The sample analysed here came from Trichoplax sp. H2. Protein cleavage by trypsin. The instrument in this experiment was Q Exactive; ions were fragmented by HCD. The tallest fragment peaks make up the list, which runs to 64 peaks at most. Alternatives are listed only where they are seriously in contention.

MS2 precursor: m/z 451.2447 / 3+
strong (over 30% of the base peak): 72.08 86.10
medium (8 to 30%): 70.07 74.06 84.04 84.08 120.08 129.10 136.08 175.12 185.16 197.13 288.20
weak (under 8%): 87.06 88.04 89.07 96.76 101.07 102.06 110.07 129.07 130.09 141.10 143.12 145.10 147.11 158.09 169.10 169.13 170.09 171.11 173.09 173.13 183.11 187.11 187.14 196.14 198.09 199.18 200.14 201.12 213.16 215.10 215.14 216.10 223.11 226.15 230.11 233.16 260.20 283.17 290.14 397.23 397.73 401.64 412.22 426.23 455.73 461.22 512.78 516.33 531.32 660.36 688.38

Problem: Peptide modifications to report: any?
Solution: No modification to report.

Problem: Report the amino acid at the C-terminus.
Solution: Arginine, written R.

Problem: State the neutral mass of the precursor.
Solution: 1350.712 Da, i.e. (m/z − 1.00728) × 3.

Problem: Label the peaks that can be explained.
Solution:
- 175.12: y1 +R
- 288.20: y2 +L
- 531.32: y4 +DK
- 412.22: y6++ +YE
- 455.73: y7++ +S
- 216.10: b3 +GGT
- 158.09: y1-NH3
- 200.14: y3-NH3++
- 198.09: b3-H2O
- 87.06: a2
- 74.06: imm. T
- 84.04: imm. E-H2O
- 84.08: imm. K-NH3
- 86.10: imm. L/I
- 88.04: imm. D
- 102.06: imm. E
- 136.08: imm. Y

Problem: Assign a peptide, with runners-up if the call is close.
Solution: GGTLISYEDKLR [99%]